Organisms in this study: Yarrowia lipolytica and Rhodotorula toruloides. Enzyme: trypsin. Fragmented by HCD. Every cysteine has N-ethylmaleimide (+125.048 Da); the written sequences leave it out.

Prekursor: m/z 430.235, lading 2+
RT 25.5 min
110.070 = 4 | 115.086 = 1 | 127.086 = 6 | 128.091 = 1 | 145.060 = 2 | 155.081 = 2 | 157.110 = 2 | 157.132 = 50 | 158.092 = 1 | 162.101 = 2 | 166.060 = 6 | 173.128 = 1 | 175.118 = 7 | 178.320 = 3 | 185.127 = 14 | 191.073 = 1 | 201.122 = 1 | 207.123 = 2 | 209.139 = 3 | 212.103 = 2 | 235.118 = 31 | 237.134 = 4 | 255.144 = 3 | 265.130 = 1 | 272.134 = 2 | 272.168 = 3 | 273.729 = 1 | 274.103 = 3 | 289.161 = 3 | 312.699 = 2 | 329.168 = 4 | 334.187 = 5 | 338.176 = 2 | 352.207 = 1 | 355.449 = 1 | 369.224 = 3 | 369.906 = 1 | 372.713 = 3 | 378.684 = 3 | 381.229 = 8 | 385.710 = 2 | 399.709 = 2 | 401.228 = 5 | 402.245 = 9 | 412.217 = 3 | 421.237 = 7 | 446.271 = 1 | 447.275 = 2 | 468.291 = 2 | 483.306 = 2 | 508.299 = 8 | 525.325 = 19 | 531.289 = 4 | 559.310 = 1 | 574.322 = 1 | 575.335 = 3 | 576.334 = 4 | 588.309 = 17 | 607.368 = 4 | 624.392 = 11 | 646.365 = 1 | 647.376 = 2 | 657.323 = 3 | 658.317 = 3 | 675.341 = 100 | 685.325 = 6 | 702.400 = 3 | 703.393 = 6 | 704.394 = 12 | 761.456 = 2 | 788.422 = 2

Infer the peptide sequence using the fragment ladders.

At charge 2+, a precursor m/z of 430.235 gives a neutral mass of 858.455 Da.

From a start of water plus a proton (19.018), the y ions read from the C-terminal end:
y1 175.118: +156.100 = R
y2 289.161: +114.043 = N
y3 402.245: +113.084 = L/I
y4 531.289: +129.044 = E
y5 588.309: +57.020 = G
y6 675.341: +87.032 = S
y7 788.422: +113.081 = L/I
Between the last y ion and the whole peptide (MH+): 71.04 = A

Sequence matched: ALSGELNR (theoretical mass 858.456 Da). Note that the steps do not separate L from I.

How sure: 99%
What each peak is:
675.34	y6
157.13	a2
588.31	y5
185.13	b2
402.25	y3
421.24	precursor-H2O^2
175.12	y1
531.29	y4
329.17	y6-H2O^2
657.32	y6-H2O
274.10	int SGE
658.32	y6-NH3
289.16	y2
385.71	y7-H2O^2
145.06	int SG
338.18	y6^2
788.42	y7
272.13	y2-NH3
157.11	y1-H2O
158.09	y1-NH3
173.13	int LS-CO
201.12	int LS